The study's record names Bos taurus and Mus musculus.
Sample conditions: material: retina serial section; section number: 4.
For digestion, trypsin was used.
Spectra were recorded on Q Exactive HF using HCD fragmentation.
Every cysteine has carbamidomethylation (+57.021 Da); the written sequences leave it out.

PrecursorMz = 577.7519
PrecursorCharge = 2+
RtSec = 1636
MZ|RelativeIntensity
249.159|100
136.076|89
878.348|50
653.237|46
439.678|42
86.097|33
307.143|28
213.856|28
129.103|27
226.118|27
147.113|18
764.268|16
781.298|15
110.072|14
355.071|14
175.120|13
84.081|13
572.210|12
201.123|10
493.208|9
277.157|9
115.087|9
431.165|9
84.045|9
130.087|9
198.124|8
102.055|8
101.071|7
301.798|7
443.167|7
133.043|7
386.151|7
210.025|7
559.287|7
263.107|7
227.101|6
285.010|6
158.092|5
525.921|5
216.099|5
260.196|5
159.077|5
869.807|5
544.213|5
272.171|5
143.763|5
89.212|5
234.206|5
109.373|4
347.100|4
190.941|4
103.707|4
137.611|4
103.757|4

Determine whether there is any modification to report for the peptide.
No modifications to list.

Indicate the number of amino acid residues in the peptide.
Residues: 9.

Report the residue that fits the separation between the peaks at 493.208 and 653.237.
gap=160.029; residue=cysteine (C) with carbamidomethylation; residue mass=160.031

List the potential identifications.
YIPQCGECK
Reliability: very high, 99%

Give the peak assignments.
147.113: y1, 307.143: y2, 493.208: y4, 653.237: y5, 781.298: y6, 878.348: y7, 439.678: y7++, 277.157: b2, 129.103: y1-H2O, 130.087: y1-NH3, 764.268: y6-NH3, 431.165: y7-NH3++, 249.159: a2, 198.124: int PQ-CO, 226.118: int PQ, 347.100: int CGE, 386.151: int PQC, 443.167: int PQCG, 572.210: int PQCGE, 84.045: Imm-E-H2O, 84.081: Imm-K-NH3, 86.097: Imm-L/I, 101.071: Imm-Q, 102.055: Imm-E, 133.043: Imm-C(cam), 136.076: Imm-Y

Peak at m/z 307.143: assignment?
Ion: y2. m/z: 307.143. Corresponds to the last 2 residues (CK), charge 1+.

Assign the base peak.
It is a2 at m/z 249.159: the first 2 residues (YI), charge 1+, minus CO.